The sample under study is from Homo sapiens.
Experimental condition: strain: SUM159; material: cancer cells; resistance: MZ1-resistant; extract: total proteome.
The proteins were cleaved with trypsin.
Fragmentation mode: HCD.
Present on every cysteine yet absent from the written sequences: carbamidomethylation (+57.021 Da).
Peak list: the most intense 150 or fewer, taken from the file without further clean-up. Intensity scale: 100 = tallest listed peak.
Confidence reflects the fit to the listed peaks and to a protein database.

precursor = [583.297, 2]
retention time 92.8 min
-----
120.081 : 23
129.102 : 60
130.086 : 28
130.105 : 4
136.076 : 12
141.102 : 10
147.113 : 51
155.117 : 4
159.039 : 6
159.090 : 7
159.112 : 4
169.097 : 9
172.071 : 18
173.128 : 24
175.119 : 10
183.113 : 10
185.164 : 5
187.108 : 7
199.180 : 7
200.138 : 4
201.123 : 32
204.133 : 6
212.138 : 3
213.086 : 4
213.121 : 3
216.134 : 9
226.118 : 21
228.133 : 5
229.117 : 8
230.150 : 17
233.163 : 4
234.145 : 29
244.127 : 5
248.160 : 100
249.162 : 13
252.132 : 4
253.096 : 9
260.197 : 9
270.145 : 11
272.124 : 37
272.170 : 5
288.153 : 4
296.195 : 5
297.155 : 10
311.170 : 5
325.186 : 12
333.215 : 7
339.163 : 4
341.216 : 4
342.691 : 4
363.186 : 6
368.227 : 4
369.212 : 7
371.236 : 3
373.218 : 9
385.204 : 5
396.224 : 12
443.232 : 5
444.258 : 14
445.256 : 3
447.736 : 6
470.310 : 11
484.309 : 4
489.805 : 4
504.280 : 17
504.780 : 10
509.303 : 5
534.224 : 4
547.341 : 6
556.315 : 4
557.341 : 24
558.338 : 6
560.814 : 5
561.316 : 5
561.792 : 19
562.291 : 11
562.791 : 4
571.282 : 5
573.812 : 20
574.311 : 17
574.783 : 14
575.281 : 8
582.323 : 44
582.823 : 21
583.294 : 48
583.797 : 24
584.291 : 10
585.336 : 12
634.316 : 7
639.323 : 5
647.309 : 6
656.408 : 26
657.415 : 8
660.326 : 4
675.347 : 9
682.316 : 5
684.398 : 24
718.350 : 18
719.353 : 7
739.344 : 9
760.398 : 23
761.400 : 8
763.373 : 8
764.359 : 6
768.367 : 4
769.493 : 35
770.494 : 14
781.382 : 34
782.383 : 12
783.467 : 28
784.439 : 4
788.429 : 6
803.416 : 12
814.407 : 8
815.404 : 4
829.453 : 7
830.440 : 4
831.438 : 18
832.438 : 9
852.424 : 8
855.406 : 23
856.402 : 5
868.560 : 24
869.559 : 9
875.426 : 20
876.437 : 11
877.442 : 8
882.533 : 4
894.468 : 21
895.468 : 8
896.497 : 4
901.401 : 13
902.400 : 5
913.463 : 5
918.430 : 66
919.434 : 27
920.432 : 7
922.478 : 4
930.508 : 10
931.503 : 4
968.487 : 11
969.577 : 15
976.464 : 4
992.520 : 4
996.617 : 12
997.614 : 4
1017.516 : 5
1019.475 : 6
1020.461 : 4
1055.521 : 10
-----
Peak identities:
| m/z | ion |
|---|---|
| 147.113 | y1+ +K |
| 248.160 | y2+ +T |
| 363.186 | y3+ +D |
| 634.316 | y5+ +RD |
| 781.382 | y6+ +F |
| 894.468 | y7+ +L |
| 447.736 | y7++ |
| 504.280 | y8++ +L |
| 159.039 | b1+ +(+43.01)-D |
| 272.124 | b2+ +L |
| 385.204 | b3+ +L |
| 918.430 | b7+ |
| 1019.475 | b8+ +T |
| 129.102 | y1-H2O+ |
| 130.086 | y1-NH3+ |
| 230.150 | y2-H2O+ |
| 763.373 | y6-H2O+ |
| 764.359 | y6-NH3+ |
| 901.401 | b7-NH3+ |
| 244.127 | a2+ |
| 574.783 | parent-NH3++ |
| 583.294 | parent++ |
| 120.081 | Imm-F |
| 130.105 | y1-H2O+ isotope |
| 249.162 | y2+ isotope |
| 504.780 | y8++ isotope |
| 575.281 | parent-NH3++ isotope |
| 583.797 | parent++ isotope |
| 782.383 | y6+ isotope |
| 895.468 | y7+ isotope |
| 902.400 | b7-NH3+ isotope |
| 919.434 | b7+ isotope |
| 920.432 | b7+ 2nd isotope |
Assignment: (+43.01)-DLLFRDDTK (90%)
Modified residues: carbamylation on the N-terminus | Chemical formula: C50H80N14O18 | Calculated mass: 1164.5775 Da | Matched intensity: 38% | Backbone bonds with an ion: 7 of 8 | Species: Bos taurus